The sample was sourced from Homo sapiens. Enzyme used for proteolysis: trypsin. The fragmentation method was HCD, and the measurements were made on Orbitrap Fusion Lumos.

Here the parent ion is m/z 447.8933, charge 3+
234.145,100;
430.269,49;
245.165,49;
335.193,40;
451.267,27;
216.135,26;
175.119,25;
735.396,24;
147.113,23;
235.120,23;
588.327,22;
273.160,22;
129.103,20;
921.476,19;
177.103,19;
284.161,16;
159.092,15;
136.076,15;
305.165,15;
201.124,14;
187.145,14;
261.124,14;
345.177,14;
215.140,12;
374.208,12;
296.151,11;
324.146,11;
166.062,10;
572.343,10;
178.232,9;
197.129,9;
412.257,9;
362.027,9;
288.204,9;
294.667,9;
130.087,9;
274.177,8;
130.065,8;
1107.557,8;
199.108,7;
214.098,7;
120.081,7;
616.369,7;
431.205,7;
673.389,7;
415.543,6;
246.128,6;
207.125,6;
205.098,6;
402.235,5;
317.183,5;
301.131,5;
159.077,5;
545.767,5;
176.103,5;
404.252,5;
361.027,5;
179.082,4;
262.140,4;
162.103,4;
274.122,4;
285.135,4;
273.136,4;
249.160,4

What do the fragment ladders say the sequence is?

Precursor neutral mass is 1340.658 Da (m/z 447.8933, charge state 3+).

y series (read from the C-terminus; start 19.018, water plus a proton):
y1 175.119: +156.101 = R
y2 288.204: +113.085 = L/I
y3 451.267: +163.063 = Y
y4 588.327: +137.060 = H
y5 735.396: +147.069 = F
y6 921.476: +186.080 = W
y7 1107.557: +186.081 = W
Gap between the last y ion and the whole peptide (MH+): 234.11 = a mass that would fit A + Y, or F + S, or H + P

That gives [234.11]WWFHYLR; these steps do not settle the rest. L = Leu or Ile.

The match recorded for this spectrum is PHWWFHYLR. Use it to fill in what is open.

234.11 = PH (calculated 234.112)
Total: 1340.657 Da calculated, 1340.658 Da from the precursor.

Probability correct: 0.99
Explained peaks: immonium F = 120.08, immonium Y = 136.08, immonium W = 159.09, y1 = 175.12, a2 = 207.13, b2 = 235.12, y2 = 288.20, y4^2+ = 294.67, y8^3+ = 415.54, y3 = 451.27, y7-NH3^2+ = 545.77, y4 = 588.33, y5 = 735.40, y6 = 921.48, y7 = 1107.56